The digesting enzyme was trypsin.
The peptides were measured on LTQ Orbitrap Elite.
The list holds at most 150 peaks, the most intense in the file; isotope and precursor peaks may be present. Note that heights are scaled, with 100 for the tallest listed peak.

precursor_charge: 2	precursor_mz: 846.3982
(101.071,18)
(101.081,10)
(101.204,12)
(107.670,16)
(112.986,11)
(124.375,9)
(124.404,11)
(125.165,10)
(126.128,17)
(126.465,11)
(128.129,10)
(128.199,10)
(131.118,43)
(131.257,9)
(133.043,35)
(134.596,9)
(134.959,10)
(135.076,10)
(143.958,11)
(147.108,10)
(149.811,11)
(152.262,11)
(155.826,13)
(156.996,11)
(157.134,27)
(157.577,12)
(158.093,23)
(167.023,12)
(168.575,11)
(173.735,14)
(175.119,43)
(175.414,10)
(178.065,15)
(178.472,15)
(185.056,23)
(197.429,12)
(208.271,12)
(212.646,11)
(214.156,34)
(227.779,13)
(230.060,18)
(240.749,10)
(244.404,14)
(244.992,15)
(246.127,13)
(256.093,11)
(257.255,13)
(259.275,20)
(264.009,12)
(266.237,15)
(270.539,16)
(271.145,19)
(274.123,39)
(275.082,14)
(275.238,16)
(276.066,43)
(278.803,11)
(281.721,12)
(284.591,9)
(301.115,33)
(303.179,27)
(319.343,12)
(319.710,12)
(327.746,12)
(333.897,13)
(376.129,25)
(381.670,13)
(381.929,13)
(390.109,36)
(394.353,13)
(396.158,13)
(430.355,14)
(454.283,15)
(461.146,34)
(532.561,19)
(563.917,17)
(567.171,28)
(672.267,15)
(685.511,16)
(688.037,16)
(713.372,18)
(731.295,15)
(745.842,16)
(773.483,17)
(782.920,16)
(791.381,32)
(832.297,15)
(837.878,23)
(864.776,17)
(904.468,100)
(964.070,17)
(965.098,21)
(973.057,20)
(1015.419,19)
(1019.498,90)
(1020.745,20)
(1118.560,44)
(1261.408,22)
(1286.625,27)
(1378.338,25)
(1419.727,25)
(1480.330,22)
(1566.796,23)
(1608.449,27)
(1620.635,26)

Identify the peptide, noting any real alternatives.
LC(+57.02)DNAVDIC(+57.02)NTLQR
Posterior probability: 0.99

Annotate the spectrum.
- 175.119: y1
- 303.179: y2
- 791.381: y6
- 904.468: y7
- 1019.498: y8
- 1118.560: y9
- 274.123: b2
- 158.093: y1-NH3
- 1286.625: y11-NH3
- 246.127: a2
- 837.878: precursor-NH3 2+
- 301.115: int DNA
- 376.129: int C(+57.02)NT
- 390.109: int C(+57.02)DN
- 461.146: int C(+57.02)DNA
- 101.071: immonium Q
- 133.043: immonium C(cam)

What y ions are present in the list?
y1, y2, y6, y7, y8 and y9.

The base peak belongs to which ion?
Ion: y7. m/z: 904.468. Corresponds to the last 7 residues (ICNTLQR), charge 1+.